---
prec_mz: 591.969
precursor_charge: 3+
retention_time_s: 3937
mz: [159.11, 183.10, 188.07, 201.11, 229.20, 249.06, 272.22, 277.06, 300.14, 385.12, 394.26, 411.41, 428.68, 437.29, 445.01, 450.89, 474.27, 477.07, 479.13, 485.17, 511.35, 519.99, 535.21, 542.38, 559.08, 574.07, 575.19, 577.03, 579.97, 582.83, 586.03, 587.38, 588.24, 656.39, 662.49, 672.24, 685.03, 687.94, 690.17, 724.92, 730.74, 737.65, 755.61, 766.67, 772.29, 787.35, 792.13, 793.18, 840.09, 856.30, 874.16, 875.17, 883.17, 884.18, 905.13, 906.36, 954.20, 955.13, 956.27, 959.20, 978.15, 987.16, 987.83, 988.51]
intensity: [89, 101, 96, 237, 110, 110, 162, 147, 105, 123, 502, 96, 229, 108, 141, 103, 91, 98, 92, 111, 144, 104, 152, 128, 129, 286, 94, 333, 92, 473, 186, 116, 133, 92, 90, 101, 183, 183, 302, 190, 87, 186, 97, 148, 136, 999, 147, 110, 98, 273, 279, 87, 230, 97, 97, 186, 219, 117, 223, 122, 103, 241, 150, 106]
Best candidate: RPAYDSPSLPITWDR, 0.99
PTMs: none | Chemical formula: C80H120N22O24 | Calculated mass: 1772.8846 Da | Cleavages seen: 4 of 14
Ions assigned: 159.11 = immonium W; 394.26 = b(7)^2; 450.89 = y(7)^2; 559.08 = y(4)-H2O; 577.03 = y(4); 672.24 = y(5)-H2O or b(6)-H2O; 690.17 = y(5) or b(6); 787.35 = y(6); 874.16 = b(8); 875.17 = b(8) isotope

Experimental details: Peptides were produced with trypsin as the protease. Peptides were fragmented with HCD and the spectra were recorded on Orbitrap Fusion Lumos. Fragment m/z values are accurate only to about 0.5.